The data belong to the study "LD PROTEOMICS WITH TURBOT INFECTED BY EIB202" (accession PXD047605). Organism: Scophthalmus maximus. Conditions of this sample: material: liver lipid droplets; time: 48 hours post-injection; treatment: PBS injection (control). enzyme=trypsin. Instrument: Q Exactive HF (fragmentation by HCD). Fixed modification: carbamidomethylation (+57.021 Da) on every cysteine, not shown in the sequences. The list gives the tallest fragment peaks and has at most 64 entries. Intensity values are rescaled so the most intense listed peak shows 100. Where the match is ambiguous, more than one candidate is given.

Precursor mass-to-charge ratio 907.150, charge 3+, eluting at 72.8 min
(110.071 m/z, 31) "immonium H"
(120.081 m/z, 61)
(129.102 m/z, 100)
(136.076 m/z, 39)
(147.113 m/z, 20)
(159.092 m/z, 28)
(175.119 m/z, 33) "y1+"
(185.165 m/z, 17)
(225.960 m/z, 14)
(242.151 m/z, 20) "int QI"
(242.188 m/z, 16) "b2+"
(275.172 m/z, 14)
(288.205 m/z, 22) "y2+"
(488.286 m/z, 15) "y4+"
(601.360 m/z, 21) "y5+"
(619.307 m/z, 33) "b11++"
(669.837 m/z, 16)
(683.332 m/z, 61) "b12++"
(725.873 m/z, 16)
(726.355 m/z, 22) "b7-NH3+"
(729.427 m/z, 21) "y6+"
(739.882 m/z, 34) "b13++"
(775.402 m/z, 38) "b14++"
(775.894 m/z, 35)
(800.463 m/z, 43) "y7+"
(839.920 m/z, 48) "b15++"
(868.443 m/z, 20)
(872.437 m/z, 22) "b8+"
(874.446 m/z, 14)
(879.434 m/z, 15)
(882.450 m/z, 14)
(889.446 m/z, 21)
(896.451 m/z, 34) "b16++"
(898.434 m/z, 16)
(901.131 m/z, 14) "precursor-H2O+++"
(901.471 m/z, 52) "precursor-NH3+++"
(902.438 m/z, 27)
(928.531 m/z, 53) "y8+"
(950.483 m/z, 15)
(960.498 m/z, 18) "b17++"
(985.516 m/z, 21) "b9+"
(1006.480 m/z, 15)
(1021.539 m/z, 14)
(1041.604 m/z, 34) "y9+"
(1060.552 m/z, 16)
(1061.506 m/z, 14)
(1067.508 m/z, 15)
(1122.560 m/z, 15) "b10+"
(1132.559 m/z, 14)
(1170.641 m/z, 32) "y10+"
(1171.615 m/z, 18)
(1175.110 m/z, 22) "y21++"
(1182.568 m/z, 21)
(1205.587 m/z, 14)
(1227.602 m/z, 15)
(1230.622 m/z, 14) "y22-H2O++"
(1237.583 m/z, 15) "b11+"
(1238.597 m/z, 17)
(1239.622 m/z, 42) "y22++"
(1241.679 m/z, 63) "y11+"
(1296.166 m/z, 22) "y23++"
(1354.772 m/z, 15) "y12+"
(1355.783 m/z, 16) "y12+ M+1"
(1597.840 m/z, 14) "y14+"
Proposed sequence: KIEGDVTEIHDQIAELQAQIAELR [very high]
Modifications: none | Elemental formula: C117H195N33O41 | Calculated mass: 2718.4188 Da | Share of listed intensity explained: 59% | Bond coverage: 18 of 23 | Stretches of unproven order: G4-E8, A21-E22